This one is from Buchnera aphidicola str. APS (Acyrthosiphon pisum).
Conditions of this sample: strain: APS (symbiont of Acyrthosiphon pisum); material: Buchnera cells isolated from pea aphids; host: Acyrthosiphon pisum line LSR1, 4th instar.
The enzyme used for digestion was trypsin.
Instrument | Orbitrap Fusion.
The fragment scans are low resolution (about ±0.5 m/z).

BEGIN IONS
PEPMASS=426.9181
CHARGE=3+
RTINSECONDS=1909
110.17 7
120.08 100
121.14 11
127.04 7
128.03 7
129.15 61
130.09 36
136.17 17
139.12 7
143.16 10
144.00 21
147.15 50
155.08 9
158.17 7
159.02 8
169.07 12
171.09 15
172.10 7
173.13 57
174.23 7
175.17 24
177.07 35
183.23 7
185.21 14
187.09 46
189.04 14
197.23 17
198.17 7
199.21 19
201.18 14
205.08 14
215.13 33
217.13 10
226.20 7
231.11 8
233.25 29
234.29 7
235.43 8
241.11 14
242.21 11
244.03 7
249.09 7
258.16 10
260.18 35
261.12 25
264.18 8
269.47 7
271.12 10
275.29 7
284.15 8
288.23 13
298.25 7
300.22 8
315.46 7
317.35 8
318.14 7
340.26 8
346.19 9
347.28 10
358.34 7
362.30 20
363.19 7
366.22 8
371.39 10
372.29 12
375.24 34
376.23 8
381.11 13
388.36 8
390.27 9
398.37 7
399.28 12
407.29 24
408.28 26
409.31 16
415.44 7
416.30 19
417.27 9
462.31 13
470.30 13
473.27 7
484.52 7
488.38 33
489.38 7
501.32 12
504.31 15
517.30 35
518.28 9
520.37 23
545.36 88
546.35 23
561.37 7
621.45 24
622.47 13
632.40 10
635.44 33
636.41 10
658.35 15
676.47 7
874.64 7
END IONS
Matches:
1. TRGTEITLFLK | secure
Modified residues: none
Molecular formula: C58H99N15O17
Monoisotopic mass: 1277.7343 Da
Intensity explained: 32%
Bonds covered: 9 of 10
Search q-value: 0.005
Order taken from the database: T1-R2
Peak assignments: immonium F 120.08, b5 545.36, y1-18 129.15, y1 147.15, y2 260.18, y5 621.45, y3 407.29, y4 520.37, b5 M+1 546.35, b4 416.30, b6 658.35, b2-17 241.11, y5 M+1 622.47, b2 258.16, b7-18^2+ 371.39, y3-17 390.27, b3^2+ 158.17, b3-17 298.25